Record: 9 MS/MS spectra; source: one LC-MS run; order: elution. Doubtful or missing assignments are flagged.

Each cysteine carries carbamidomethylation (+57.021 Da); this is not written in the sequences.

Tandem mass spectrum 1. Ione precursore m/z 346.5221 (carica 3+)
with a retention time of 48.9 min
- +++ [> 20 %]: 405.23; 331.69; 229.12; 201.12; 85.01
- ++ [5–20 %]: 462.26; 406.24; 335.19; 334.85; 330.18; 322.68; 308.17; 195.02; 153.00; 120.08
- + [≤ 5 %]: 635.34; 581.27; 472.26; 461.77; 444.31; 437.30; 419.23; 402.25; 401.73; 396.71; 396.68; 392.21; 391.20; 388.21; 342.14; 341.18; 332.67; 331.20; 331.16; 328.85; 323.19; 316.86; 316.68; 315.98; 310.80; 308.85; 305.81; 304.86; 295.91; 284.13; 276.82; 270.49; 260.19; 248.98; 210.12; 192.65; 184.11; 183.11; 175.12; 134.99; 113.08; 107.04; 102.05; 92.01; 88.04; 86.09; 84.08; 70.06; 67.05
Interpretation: DLFSRPFR, probable, 90%
Modifications: none | Elemental formula: C48H72N14O12 | Mass error: -0.9 ppm
Explained peaks: 175.12 -> y1, 419.23 -> y3, 210.12 -> y3++, 331.69 -> y5++, 405.23 -> y6++, 270.49 -> y6+++, 461.77 -> y7++, 229.12 -> b2, 396.71 -> y6-NH3++, 88.04 -> a1, 201.12 -> a2, 70.06 -> P immonium, 120.08 -> F immonium

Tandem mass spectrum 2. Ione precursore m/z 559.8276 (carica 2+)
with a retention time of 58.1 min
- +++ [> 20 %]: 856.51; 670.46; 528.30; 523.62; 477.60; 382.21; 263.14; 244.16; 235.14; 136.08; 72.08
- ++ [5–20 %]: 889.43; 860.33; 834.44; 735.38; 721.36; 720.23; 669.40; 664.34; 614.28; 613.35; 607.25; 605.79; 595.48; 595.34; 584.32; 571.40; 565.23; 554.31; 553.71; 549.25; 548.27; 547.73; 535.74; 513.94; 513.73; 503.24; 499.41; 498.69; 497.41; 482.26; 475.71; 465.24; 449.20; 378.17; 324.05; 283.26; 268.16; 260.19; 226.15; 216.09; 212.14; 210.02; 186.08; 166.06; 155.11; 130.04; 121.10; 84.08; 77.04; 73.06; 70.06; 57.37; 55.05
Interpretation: YVDAVLTIPK, probable, 95%
Modifications: none | Elemental formula: C53H87N11O15 | Mass error: +2.1 ppm
Explained peaks: 244.16 -> y2, 670.46 -> y6, 856.51 -> y8, 263.14 -> b2, 378.17 -> b3, 449.20 -> b4, 548.27 -> b5, 235.14 -> a2, 70.06 -> P immonium, 72.08 -> V immonium, 136.08 -> Y immonium

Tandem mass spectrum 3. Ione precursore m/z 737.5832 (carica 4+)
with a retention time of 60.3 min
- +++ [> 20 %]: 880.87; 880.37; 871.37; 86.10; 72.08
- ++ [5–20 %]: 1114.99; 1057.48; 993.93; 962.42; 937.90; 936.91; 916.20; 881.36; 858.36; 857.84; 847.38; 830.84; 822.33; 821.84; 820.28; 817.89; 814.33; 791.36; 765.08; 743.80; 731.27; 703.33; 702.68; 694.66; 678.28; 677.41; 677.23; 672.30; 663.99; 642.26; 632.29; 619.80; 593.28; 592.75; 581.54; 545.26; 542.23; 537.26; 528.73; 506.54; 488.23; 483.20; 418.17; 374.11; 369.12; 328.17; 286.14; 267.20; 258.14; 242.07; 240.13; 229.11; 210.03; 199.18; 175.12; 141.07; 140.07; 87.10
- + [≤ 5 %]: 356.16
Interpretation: LHFHDCFVQGCDGSVLLDGSASGPDEK, probable, 90%
Modifications: only the fixed ones | Elemental formula: C125H187N35O44S2 | Mass error: +4.2 ppm
Explained peaks: 488.23 -> y4, 545.26 -> y5, 632.29 -> y6, 703.33 -> y7, 847.38 -> y9, 962.42 -> y10, 830.84 -> b14++, 880.37 -> b15++, 936.91 -> b16++, 258.14 -> y2-H2O, 1057.48 -> y11-H2O, 937.90 -> y19-NH3++, 821.84 -> b14-H2O++, 822.33 -> b14-NH3++, 871.37 -> b15-H2O++, 286.14 -> int LDG, 72.08 -> V immonium, 86.10 -> L/I immonium, 880.87 -> b15++ 13C

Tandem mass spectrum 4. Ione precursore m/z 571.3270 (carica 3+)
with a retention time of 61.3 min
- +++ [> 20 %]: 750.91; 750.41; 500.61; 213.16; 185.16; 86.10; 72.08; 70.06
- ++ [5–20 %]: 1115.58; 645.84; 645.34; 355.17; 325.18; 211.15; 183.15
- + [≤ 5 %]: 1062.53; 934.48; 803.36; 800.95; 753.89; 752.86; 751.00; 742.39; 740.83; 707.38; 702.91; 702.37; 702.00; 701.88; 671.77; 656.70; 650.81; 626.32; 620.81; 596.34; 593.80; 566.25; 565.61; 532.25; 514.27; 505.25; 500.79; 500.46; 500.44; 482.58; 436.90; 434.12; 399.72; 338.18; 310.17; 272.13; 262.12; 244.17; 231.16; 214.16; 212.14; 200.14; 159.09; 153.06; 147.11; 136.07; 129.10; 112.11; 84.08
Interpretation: LVPINLQNRPAWYK, probable, 90%
Modifications: none | Elemental formula: C81H126N22O19 | Mass error: +1.3 ppm
Explained peaks: 934.48 -> y7, 1062.53 -> y8, 645.34 -> y10++, 701.88 -> y11++, 750.41 -> y12++, 500.61 -> y12+++, 213.16 -> b2, 185.16 -> a2, 183.15 -> int PI-CO, 211.15 -> int PI, 355.17 -> int PAW, 70.06 -> P immonium, 72.08 -> V immonium, 84.08 -> K-NH3 immonium, 86.10 -> L/I immonium, 136.07 -> Y immonium, 159.09 -> W immonium, 750.91 -> y12++ 13C

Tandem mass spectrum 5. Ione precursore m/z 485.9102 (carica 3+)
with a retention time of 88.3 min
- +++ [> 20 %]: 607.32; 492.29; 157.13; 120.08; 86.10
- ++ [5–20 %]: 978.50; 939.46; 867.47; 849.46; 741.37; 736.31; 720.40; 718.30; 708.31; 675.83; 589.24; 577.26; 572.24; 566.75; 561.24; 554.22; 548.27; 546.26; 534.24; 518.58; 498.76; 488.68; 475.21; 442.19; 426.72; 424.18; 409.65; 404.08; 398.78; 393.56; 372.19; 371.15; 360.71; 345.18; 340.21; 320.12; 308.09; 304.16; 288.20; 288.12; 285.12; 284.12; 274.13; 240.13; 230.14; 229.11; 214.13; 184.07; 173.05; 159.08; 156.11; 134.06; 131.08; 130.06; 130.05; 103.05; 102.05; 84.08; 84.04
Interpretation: DSVSAEFLDGFLR, probable, 90%
Modifications: none | Elemental formula: C65H98N16O22 | Mass error: +3.2 ppm
Explained peaks: 492.29 -> y4, 607.32 -> y5, 304.16 -> y5++, 720.40 -> y6, 360.71 -> y6++, 867.47 -> y7, 498.76 -> y8++, 589.24 -> b6, 736.31 -> b7, 849.46 -> y7-H2O, 978.50 -> y8-H2O, 284.12 -> b3-H2O, 371.15 -> b4-H2O, 442.19 -> b5-H2O, 718.30 -> b7-H2O, 288.12 -> int SAE, 86.10 -> L/I immonium, 120.08 -> F immonium

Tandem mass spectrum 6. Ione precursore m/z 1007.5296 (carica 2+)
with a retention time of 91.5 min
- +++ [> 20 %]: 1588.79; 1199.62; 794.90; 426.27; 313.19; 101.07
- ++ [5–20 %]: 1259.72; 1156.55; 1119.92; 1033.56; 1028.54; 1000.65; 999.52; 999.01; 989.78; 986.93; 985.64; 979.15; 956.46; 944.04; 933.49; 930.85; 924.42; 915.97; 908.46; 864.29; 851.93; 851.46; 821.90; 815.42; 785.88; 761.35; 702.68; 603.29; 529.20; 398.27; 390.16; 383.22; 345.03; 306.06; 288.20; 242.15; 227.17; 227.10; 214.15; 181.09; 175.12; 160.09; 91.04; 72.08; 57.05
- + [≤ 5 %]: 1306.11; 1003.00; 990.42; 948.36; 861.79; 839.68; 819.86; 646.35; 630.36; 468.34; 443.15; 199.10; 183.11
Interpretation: ALQLPEYPDAAELESVLR, probable, 90%
Modifications: none | Elemental formula: C90H144N22O30 | Mass error: +1.4 ppm
Explained peaks: 175.12 -> y1, 288.20 -> y2, 1199.62 -> y11, 1588.79 -> y14, 794.90 -> y14++, 313.19 -> b3, 426.27 -> b4, 815.42 -> b7, 785.88 -> y14-H2O++, 398.27 -> a4, 999.01 -> precursor-NH3++, 72.08 -> V immonium, 101.07 -> Q immonium

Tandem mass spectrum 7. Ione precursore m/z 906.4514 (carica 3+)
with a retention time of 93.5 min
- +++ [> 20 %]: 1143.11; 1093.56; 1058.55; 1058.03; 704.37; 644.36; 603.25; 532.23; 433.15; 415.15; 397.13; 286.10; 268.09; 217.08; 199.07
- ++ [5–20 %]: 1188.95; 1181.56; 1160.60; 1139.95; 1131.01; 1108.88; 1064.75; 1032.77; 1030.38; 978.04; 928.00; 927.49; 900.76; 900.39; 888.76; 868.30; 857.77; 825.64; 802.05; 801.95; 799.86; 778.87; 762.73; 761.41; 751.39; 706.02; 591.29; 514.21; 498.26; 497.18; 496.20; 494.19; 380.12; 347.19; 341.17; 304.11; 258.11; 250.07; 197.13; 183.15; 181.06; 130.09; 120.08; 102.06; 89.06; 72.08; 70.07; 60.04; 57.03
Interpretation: (ac)-STSELACTYAALILHDDGIPITADK, possible, 45% or STSELACTYAALILHDDGIPITADK(ac), unlikely, 10% or none of these, possible, 45%
Explained peaks for the first candidate: 644.36 -> y6, 1181.56 -> y11, 591.29 -> y11++, 704.37 -> y13++, 130.09 -> y1-NH3, 102.06 -> a1, 900.76 -> precursor-NH3+++, 60.04 -> S immonium, 70.07 -> P immonium

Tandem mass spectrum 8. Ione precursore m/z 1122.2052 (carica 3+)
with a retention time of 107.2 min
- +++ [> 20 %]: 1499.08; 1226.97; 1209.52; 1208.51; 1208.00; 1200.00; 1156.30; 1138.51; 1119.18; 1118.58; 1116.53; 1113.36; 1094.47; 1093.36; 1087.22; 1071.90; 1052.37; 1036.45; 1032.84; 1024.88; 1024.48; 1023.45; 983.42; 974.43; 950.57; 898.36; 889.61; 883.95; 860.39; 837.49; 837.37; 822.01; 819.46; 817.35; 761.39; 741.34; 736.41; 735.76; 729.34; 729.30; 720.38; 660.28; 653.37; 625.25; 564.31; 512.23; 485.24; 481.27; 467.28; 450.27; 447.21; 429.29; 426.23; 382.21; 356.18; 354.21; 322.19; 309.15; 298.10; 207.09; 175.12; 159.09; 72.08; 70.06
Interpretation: GGPAVASILAIGTANPDNFFNQADYPDYYFR, probable, 90%
Modifications: none | Elemental formula: C155H218N38O47 | Mass error: +3.0 ppm
Explained peaks: 322.19 -> y2, 860.39 -> y6, 1023.45 -> y7, 512.23 -> y7++, 1138.51 -> y8, 1209.52 -> y9, 1036.45 -> y16++, 1208.00 -> y20++, 382.21 -> b5, 653.37 -> b8, 837.49 -> b10, 950.57 -> b11, 660.28 -> y10-H2O++, 819.46 -> b10-H2O, 354.21 -> a5, 1116.53 -> precursor-NH3+++, 426.23 -> int PAVAS, 70.06 -> P immonium, 72.08 -> V immonium

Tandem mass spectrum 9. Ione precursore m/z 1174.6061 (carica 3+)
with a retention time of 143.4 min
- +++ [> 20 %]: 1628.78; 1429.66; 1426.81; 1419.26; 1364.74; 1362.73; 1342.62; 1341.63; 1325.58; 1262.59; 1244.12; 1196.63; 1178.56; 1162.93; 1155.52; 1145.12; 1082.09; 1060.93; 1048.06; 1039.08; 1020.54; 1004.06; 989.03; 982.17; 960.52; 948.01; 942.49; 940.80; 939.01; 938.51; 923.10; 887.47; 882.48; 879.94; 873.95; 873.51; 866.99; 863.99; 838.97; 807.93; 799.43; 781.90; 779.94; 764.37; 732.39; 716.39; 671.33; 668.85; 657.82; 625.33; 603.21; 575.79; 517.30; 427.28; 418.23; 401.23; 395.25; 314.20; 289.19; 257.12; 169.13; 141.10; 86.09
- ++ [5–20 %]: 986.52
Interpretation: WTPVHTVESIVLSIISMLSSPNDESPANVEAAK, probable, 90%
Modifications: none | Elemental formula: C155H249N39O52S | Mass error: +5.8 ppm
Explained peaks: 289.19 -> y3, 418.23 -> y4, 517.30 -> y5, 799.43 -> y8, 1341.63 -> y13, 1628.78 -> y16, 575.79 -> b10++, 625.33 -> b11++, 1362.73 -> b12, 1004.06 -> b18++, 1196.63 -> b22++, 716.39 -> b13-H2O++, 938.51 -> b17-H2O++, 1082.09 -> b20-H2O++, 86.09 -> L/I immonium, 1342.62 -> y13 13C

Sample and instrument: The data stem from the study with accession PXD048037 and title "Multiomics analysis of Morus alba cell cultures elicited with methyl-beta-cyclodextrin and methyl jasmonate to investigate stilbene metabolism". Sample origin: Morus alba. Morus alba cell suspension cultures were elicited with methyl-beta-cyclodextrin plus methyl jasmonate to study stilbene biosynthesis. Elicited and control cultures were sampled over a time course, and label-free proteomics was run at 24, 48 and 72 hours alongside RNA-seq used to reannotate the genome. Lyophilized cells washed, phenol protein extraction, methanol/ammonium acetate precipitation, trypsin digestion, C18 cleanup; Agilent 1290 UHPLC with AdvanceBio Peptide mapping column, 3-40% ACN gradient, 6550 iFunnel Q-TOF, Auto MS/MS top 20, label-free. The sample: material: suspension culture cells; extract: total protein, phenol extraction, tryptic digest; time: 72 h. The sample was digested using trypsin. MS/MS on 6550 iFunnel Q-TOF LC/MS, fragmentation by CID.